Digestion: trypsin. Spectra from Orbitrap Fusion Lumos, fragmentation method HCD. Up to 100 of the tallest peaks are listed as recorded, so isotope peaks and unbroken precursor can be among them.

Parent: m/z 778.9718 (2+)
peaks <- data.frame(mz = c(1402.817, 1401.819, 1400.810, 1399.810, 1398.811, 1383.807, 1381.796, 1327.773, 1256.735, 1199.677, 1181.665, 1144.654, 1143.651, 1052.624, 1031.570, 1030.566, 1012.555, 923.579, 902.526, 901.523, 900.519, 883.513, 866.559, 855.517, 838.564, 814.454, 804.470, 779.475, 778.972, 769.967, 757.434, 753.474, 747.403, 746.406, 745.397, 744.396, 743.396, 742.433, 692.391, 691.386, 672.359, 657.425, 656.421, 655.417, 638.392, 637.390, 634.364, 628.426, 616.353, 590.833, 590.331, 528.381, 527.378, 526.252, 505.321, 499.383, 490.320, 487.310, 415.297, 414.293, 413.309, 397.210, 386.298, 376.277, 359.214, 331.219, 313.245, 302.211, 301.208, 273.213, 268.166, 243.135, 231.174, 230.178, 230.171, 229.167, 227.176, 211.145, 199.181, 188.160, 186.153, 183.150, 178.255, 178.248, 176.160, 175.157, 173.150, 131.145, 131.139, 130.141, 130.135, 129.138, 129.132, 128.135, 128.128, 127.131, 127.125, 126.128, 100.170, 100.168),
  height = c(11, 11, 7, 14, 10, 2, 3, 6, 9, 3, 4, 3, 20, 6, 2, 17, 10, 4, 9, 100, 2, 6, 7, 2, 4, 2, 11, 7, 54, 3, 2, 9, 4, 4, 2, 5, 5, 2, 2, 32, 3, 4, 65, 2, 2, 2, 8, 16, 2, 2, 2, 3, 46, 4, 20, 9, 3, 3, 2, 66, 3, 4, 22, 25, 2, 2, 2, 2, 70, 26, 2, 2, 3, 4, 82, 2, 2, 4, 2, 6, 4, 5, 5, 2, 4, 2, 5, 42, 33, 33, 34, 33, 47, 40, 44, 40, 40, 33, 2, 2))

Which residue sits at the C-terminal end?
That is lysine (K).

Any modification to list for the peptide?
Yes, this peptide has a TMT 6/10/11-plex tag on the N-terminus and a TMT 6/10/11-plex tag on K10.

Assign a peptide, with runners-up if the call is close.
(+229.16)-AILEPLGEEK(+229.16) (confidence 0.99)

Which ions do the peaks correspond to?
126.13 = reporter ion, 127.13 = reporter ion, 127.13 = reporter ion, 128.13 = reporter ion, 128.14 = reporter ion, 129.13 = reporter ion, 129.14 = reporter ion, 130.14 = reporter ion, 130.14 = reporter ion, 131.14 = reporter ion, 131.15 = reporter ion, 183.15 = int. PL-CO, 199.18 = int. IL-CO, 211.15 = int. PL, 227.18 = int. IL, 230.17 = whole tag, 231.17 = whole tag isotope, 243.14 = int. LE, 268.17 = int. PLG, 273.21 = a1, 301.21 = b1, 302.21 = b1 isotope, 376.28 = y1, 386.30 = a2, 397.21 = int. EPLG, 414.29 = b2, 415.30 = b2 isotope, 487.31 = y2-H2O, 499.38 = a3, 505.32 = y2, 526.25 = int. PLGEE, 527.38 = b3, 528.38 = b3 isotope, 616.35 = y3-H2O, 628.43 = a4, 634.36 = y3, 656.42 = b4, 657.43 = b4 isotope, 691.39 = y4, 692.39 = y4 isotope, 753.47 = b5, 769.97 = p-H2O²⁺, 778.97 = p²⁺, 779.48 = p²⁺ isotope, 804.47 = y5, 838.56 = a6, 866.56 = b6, 883.51 = y6-H2O, 901.52 = y6, 902.53 = y6 isotope, 923.58 = b7, 1012.56 = y7-H2O, 1030.57 = y7, 1031.57 = y7 isotope, 1052.62 = b8, 1143.65 = y8, 1144.65 = y8 isotope, 1181.67 = b9, 1256.74 = y9

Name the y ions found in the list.
y1, y2, y3, y4, y5, y6, y7, y8 and y9.

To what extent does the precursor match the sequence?
Computed m/z 778.9686, giving +4.1 ppm error.

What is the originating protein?
Putative ATP-dependent helicase (Dhaf_4009, B8FT03), residues 36 to 45.

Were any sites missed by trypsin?
The peptide contains none.